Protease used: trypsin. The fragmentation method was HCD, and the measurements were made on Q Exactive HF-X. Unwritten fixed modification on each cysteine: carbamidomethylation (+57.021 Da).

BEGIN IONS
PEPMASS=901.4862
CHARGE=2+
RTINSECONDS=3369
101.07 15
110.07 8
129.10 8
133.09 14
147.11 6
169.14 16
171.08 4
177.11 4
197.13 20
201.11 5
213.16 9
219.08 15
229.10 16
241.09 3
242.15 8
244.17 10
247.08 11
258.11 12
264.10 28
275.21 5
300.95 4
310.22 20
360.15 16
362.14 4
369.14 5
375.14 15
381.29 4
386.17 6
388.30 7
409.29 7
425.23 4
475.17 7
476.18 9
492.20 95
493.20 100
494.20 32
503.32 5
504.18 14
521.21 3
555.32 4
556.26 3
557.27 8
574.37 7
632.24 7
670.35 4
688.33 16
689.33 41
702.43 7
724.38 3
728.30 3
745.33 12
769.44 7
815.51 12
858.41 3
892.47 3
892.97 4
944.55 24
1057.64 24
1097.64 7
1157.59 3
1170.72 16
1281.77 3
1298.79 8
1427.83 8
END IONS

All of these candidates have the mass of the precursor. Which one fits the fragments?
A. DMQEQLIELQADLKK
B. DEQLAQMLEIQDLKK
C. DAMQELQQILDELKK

A

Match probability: 99%
Peaks accounted for: y8 944.55; y9 1057.64; y10 1170.72; a2 219.08; b3 375.14; imm(Q) 101.07; b4 504.18; b6 745.33; y7 815.51; b2 247.08; y11 1298.79; y1-H2O 129.10; y12 1427.83; b5 632.24; y5 574.37; y6 702.43; y3 388.30; y1 147.11; internal QEQ 386.17; y2 275.21; y4 503.32; parent-NH3(2+) 892.97; b7 858.41; y11-NH3 1281.77; b6-NH3 728.30